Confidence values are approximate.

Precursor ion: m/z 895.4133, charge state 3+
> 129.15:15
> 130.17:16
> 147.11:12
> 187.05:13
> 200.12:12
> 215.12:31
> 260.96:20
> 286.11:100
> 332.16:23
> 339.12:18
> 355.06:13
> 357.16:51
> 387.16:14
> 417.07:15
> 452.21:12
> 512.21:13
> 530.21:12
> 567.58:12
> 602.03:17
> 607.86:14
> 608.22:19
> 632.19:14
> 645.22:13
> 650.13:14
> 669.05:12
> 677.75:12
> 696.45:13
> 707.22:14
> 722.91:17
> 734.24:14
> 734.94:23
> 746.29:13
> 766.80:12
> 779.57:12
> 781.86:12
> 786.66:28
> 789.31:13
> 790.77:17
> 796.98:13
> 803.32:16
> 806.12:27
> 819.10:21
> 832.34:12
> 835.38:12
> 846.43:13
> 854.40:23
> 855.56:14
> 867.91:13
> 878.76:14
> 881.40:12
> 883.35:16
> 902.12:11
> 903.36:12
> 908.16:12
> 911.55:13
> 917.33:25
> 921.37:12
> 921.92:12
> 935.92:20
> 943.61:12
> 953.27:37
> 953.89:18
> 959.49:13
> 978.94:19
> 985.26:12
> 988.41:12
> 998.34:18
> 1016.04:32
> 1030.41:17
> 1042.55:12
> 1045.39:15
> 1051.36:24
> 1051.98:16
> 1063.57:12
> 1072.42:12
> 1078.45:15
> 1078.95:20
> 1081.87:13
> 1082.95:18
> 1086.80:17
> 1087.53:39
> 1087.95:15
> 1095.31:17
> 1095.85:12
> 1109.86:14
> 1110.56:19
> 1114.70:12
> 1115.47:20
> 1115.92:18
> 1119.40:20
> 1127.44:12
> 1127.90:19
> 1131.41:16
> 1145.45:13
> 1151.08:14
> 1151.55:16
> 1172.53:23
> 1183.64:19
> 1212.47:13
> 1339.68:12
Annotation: 147.11 y1 | 187.05 a2 | 215.12 b2 | 260.96 y2 | 286.11 b3 | 332.16 y3 | 357.16 a4 | 746.29 y6 | 789.31 b8 | 803.32 y7 | 835.38 b14^2+ | 998.34 y16^2+ or y9-17 | 1127.44 b19^2+ | 1212.47 b21^2+
Best hit: VDAVASM[Oxidation]VYHNYM[Oxidation]RPDGEWVANK
Match confidence: almost certain
Other contenders: -
Modified residues: oxidation on M7 and oxidation on M13
Calculated monoisotopic mass: 2683.2159 Da
Mass error: +0.8 ppm
Intensity explained: 20%
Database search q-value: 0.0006
Protein: 1,4-alpha-glucan branching enzyme GlgB (glgB, Q114I1)
Location: 430-452
Neutral mass: 2683.218 Da

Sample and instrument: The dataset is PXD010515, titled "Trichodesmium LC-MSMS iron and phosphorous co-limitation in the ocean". The sample was obtained from Trichodesmium erythraeum IMS101. The sample: strain: IMS101. Digestion protease: trypsin. Mass spectrometer used: Orbitrap Fusion. Fragments were measured at unit resolution, so match them within 0.5 m/z.